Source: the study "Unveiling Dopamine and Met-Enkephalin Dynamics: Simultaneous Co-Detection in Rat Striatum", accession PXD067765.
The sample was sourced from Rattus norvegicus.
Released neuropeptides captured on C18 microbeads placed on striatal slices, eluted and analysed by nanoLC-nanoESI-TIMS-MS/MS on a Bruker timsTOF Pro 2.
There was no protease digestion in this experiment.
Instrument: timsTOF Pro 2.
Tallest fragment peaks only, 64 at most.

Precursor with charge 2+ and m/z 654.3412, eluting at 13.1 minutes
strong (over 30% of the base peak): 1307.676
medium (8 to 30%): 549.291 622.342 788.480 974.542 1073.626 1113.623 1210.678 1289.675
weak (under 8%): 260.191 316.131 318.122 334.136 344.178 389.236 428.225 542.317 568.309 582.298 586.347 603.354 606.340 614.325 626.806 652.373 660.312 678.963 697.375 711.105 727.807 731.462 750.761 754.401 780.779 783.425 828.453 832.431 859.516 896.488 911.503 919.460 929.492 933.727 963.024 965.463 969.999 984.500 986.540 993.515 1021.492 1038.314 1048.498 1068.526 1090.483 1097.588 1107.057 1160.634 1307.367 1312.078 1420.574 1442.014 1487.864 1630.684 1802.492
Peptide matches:
- M(+15.99)SVDAGKTIELK: 99%
Precursor error: -9.5 ppm | Protein: Microtubule-associated protein 2 (Map2, P15146) | Organism: Rattus norvegicus | Measured neutral mass: 1306.668 Da
Fragment assignments: 260.191 -> y2, 316.131 -> b3-H2O, 334.136 -> b3, 344.178 -> int. TIE, 389.236 -> y3, 586.347 -> y5-NH3, 603.354 -> y5, 622.342 -> precursor-CH4SO++, 731.462 -> y6, 788.480 -> y7, 859.516 -> y8, 919.460 -> b9, 974.542 -> y9, 984.500 -> b10-CH4SO, 1048.498 -> b10, 1073.626 -> y10, 1097.588 -> b11-CH4SO, 1160.634 -> y11, 1307.676 -> precursor